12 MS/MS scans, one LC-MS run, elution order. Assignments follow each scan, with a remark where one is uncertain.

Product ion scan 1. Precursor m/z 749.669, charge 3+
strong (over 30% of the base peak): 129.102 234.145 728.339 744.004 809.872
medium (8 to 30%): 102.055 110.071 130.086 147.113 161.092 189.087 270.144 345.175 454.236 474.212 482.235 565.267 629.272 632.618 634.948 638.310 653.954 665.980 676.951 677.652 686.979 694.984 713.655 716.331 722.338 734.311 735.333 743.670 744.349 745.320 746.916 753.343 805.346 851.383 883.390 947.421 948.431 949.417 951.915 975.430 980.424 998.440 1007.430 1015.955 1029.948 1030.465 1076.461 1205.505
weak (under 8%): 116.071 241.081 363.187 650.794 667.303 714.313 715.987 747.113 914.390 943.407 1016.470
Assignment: TSVGHM(ox)PSTKEEGHDFQESK 0.99
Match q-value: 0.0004; Termini: one end was not made by the enzyme
Identified fragments:
728.339 precursor-CH4SO^3
129.102 y1-H2O
809.872 y14^2
744.004 precursor-NH3^3
234.145 y2
629.272 b6
743.670 precursor-H2O^3
102.055 imm(E)
883.390 y15^2
653.954 y17^3
980.424 y17^2
948.431 y17-CH4SO^2
110.071 imm(H)
686.979 y18^3
189.087 b2
851.383 y15-CH4SO^2
1007.430 b18^2
947.421 y8
147.113 y1
753.343 y6
805.346 b15^2
951.915 y16^2
482.235 b5
161.092 a2
638.310 y5
270.144 b3-H2O
1205.505 y10
998.440 b18-H2O^2
735.333 y6-H2O
345.175 b4
1029.948 y18^2
474.212 y8^2
1076.461 y9
130.086 y1-NH3
363.187 y3
943.407 y16-NH3^2
715.987 y19^3
650.794 b12^2
914.390 b9
667.303 y11^2

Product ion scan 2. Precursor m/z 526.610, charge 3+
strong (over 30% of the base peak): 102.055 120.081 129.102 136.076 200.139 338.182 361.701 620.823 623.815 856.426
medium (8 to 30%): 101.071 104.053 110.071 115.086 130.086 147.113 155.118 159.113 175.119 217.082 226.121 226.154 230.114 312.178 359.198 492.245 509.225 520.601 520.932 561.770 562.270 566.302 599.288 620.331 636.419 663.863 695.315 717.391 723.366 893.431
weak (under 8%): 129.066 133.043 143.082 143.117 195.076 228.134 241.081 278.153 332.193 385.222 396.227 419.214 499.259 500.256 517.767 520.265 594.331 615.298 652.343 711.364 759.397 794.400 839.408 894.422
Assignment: RSQQLQN(deam)LRDYR 0.99
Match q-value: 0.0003
Identified fragments:
361.701 y5^2
620.823 b10^2
338.182 y2
856.426 b7
136.076 imm(Y)
175.119 y1
520.932 precursor-NH3^3
101.071 imm(Q)
520.601 precursor-H2O^3
385.222 int(N(deam)LR)
419.214 y6^2
500.256 b4
711.364 y11^2
839.408 b7-NH3

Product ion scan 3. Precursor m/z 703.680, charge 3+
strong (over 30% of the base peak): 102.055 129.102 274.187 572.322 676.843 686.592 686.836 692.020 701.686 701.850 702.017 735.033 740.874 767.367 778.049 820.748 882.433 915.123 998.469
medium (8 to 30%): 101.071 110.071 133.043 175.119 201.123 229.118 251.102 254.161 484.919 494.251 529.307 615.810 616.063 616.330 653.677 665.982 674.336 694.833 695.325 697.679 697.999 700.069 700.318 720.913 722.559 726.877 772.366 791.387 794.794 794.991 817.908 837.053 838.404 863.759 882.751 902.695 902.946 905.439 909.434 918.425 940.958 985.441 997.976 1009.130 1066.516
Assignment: IDAN(deam)EEKNKDLASQYDVR 0.40; or IDANEEKN(deam)KDLASQYDVR 0.30; or IDANEEKNKDLASQYDVR picked at isotope +1 0.15; or none of these 0.15
Identified fragments for the leading candidate:
274.187 y2
767.367 y6
102.055 imm(E)
998.469 y17^2
838.404 y7
229.118 b2
101.071 imm(Q)
665.982 y17^3
175.119 y1
918.425 b16^2
940.958 y16^2
697.999 precursor-NH3^3
905.439 y15^2
1066.516 y9
201.123 a2

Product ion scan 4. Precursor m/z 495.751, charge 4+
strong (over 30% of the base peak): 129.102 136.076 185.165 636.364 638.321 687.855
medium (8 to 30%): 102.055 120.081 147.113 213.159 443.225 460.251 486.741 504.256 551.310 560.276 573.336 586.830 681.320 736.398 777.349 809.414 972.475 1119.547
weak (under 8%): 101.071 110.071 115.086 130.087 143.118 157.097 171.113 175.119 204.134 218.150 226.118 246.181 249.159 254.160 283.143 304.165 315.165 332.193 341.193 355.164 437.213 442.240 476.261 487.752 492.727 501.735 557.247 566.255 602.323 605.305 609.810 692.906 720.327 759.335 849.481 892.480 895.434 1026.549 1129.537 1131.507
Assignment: RPSYTN(deam)GPQEIYIQQGK 0.98
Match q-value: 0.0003
Identified fragments:
136.076 imm(Y)
129.102 y1-H2O
736.398 y6
147.113 y1
504.256 b4
573.336 y5
102.055 imm(E)
777.349 b7
460.251 y4
443.225 y4-NH3
566.255 b10^2
254.160 b2
341.193 b3
130.087 y1-NH3
332.193 y3
557.247 b10-H2O^2
501.735 b9^2
476.261 a4
849.481 y7
602.323 y10^2
442.240 y4-H2O
492.727 b9-H2O^2
101.071 imm(Q)
355.164 int(PQE)
1131.507 b10
605.305 b5
204.134 y2
759.335 b7-H2O
315.165 y3-NH3
720.327 b6

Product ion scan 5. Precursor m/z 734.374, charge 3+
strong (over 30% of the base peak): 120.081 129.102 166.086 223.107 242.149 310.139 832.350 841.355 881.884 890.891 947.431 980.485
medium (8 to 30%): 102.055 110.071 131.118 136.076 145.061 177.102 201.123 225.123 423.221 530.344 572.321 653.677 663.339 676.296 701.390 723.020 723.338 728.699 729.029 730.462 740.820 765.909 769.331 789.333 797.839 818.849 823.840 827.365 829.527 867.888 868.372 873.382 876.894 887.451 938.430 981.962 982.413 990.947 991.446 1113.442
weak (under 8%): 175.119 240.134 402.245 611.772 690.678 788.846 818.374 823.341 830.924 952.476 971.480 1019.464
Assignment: LQGENEEEDSGAIVTVKGGLR 0.90
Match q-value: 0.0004; Termini: one end was not made by the enzyme
Identified fragments:
980.485 y19^2
242.149 b2
729.029 precursor-NH3^3 M+1
730.462 y7
765.909 y15^2
887.451 y17^2
829.527 y8
102.055 imm(E)
728.699 precursor-NH3^3
701.390 y14^2
225.123 b2-NH3
530.344 y5
1113.442 b10-H2O
175.119 y1
402.245 y4
971.480 y19-H2O^2

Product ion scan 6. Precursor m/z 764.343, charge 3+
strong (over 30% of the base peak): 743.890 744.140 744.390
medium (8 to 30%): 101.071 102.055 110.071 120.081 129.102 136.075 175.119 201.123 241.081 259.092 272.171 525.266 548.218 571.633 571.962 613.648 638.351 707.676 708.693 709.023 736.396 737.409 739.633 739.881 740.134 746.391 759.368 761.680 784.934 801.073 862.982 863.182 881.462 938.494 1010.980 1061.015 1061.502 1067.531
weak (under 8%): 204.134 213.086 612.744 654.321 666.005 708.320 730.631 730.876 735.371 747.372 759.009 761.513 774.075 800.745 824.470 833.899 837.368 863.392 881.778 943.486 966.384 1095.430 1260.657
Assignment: Q(deam)GQHQQEEEEEGGSVLSGFSK 0.25; or QGQHQQ(deam)EEEEEGGSVLSGFSK 0.20; or QGQHQ(deam)QEEEEEGGSVLSGFSK 0.20; or QGQ(deam)HQQEEEEEGGSVLSGFSK 0.20
Too few site-determining ions to place the modification firmly.
Identified fragments for the leading candidate:
938.494 y10
129.102 y1-H2O
102.055 a1
881.462 y9
638.351 y6
525.266 y5
120.081 imm(F)
1067.531 y11
737.409 y7
101.071 imm(Q)
110.071 imm(H)
548.218 b9^2
966.384 b8
612.744 b10^2
1095.430 b9

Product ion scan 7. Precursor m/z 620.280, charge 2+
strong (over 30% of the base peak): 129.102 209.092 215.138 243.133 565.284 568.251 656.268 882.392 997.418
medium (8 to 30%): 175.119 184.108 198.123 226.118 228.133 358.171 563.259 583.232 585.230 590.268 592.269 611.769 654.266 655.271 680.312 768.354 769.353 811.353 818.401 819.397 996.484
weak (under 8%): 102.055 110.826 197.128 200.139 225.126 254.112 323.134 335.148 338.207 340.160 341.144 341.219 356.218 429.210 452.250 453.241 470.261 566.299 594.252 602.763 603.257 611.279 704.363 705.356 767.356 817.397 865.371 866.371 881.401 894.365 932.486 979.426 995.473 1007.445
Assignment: NKDAMDGWFR 0.99
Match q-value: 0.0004; Termini: one end was not made by the enzyme
Identified fragments:
997.418 y8
882.392 y7
565.284 y4
226.118 b2-NH3
811.353 y6
611.769 precursor-NH3^2
563.259 y9^2
680.312 y5
358.171 b3
175.119 y1
341.144 b3-NH3
611.279 precursor-H2O^2
429.210 b4
340.160 b3-H2O
865.371 y7-NH3

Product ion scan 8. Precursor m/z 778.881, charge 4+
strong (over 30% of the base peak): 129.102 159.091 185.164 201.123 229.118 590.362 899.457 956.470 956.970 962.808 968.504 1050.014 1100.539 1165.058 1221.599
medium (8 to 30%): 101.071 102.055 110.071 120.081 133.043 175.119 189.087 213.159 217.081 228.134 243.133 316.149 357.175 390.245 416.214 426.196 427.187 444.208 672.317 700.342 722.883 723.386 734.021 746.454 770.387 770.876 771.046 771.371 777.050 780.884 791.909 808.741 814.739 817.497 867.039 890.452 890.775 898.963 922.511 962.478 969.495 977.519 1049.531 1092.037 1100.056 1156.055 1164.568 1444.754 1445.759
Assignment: VESEGGLIETWN(deam)SQHPELQC(cam)AGVTVSKR 0.55; or VESEGGLIETWNSQ(deam)HPELQC(cam)AGVTVSKR 0.25; or VESEGGLIETWNSQHPELQ(deam)C(cam)AGVTVSKR 0.15
Too few site-determining ions to place the modification firmly.
Identified fragments for the leading candidate:
201.123 a2
229.118 b2
956.970 y17^2 M+1
956.470 y17^2
899.457 y16^2 M+1
590.362 y5
159.091 imm(W)
746.454 y7
228.134 int(GGL)
1164.568 y20^2
102.055 imm(E)
723.386 y13^2 M+1
316.149 b3
1445.759 y13 M+1
1156.055 y20-NH3^2
175.119 y1
722.883 y13^2
898.963 y16^2
817.497 y8
672.317 b7
101.071 imm(Q)
1444.754 y13
977.519 y9
133.043 imm(C(cam))
357.175 int(EGGL)
427.187 b4-H2O
890.452 y16-NH3^2
110.071 imm(H)
390.245 y3

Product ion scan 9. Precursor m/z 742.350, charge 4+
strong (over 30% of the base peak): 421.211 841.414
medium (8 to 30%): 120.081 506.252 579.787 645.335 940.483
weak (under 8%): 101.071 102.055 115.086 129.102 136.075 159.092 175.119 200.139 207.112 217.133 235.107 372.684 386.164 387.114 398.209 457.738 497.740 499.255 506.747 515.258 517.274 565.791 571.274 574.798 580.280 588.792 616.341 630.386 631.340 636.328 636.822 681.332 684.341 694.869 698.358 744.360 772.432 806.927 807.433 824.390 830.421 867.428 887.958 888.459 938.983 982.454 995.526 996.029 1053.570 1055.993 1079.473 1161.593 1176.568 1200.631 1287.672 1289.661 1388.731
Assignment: AADQIAGQTFN(deam)DVGRFDEEEGVVNVER 0.85; or none of these 0.15
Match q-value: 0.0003
Identified fragments:
120.081 imm(F)
982.454 y17^2
616.341 y5
571.274 y10-H2O^2
580.280 y10^2
517.274 y4
101.071 imm(Q)
1055.993 y18^2
867.428 y15^2
115.086 a2
772.432 y7
102.055 imm(E)
175.119 y1
499.255 b5
386.164 b4

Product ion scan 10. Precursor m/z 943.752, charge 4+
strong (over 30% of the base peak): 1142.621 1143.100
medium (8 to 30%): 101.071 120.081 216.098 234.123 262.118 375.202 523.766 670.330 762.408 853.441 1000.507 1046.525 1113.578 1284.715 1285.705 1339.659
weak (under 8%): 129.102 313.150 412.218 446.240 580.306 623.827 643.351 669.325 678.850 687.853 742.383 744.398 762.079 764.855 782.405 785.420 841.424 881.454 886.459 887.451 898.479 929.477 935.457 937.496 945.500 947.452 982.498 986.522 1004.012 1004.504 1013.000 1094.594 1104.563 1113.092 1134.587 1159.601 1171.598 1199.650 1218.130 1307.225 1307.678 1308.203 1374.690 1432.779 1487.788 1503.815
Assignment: NFLAGSKDNVISQIPSQVQELAFPGSAKDIEN(deam)LIK 0.75; or none of these 0.25
Identified fragments:
1143.100 y21^2
762.408 y21^3
1285.705 y12
375.202 b3
1046.525 b10
234.123 a2
262.118 b2
216.098 int(SQ)
523.766 b10^2
120.081 imm(F)
101.071 imm(Q)
1134.587 y21-NH3^2
744.398 b14^2
1159.601 b11
1199.650 y22^2
678.850 b13-H2O^2
1374.690 b13
1487.788 b14
446.240 b4
580.306 b11^2
1432.779 y13
313.150 int(PSQ)
937.496 y17^2
129.102 y1-H2O
687.853 b13^2
1503.815 y14
412.218 int(PSQV)
1171.598 b33^3
947.452 b9
623.827 b12^2
643.351 y12^2
1094.594 y20^2

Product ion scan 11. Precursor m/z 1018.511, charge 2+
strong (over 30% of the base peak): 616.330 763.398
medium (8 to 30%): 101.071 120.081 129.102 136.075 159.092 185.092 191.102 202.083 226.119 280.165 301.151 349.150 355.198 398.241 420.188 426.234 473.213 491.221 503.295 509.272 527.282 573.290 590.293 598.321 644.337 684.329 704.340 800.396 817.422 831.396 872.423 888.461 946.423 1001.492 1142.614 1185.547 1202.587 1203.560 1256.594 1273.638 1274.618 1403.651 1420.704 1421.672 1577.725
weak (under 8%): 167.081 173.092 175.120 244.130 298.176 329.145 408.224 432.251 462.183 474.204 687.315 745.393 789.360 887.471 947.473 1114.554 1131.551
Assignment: C(pyrocam)TVFPLVQNQKYEEVAK 0.25; or VEGMNSLMSEVAVVSAREK 0.10; or none of these 0.65
Different peptides fit this precursor.
Identified fragments for the leading candidate:
120.081 imm(F)
129.102 y1-H2O
136.075 imm(Y)
800.396 b7
101.071 imm(Q)
887.471 y15-H2O^2

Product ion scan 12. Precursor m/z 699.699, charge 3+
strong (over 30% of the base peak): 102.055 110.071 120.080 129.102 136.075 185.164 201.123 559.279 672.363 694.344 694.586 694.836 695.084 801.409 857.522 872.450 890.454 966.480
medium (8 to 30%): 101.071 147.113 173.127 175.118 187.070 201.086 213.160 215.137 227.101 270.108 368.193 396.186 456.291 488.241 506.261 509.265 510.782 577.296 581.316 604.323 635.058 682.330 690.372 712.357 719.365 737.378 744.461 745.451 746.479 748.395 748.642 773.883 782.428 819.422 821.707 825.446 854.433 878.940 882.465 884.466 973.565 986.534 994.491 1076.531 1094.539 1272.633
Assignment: QAGGVLDAIGET(-h2o)IAEIAETTR 0.25; or QAGGVLDAIGETIAEIAET(-h2o)TR 0.20; or QAGGVLDAIGETIAEIAETT(-h2o)R 0.20; or QAGGVLDAIGETIAEIAE(-h2o)TTR 0.10; or none of these 0.25
Too few site-determining ions to place the modification firmly.
Identified fragments for the leading candidate:
872.450 y8-H2O
672.363 y6-H2O
102.055 imm(E)
890.454 y8
801.409 y7-H2O
694.344 b8-H2O
559.279 y5-H2O
690.372 y6
819.422 y7
101.071 a1
1094.539 b12
986.534 y9-NH3
396.186 b5-NH3
577.296 y5
825.446 b9
1272.633 y12
175.118 y1
712.357 b8
882.465 b10
488.241 y4-H2O
994.491 b11-NH3
506.261 y4
1076.531 b12-H2O
509.265 b6-NH3
270.108 int(GET(-h2o))

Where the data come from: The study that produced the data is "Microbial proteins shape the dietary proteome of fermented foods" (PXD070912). Sample details: material: tempeh; extract: SDS lysate, S-Trap tryptic peptides. The protease used was trypsin. Mass spectrometer: Orbitrap Exploris 480. Fragmentation method: HCD.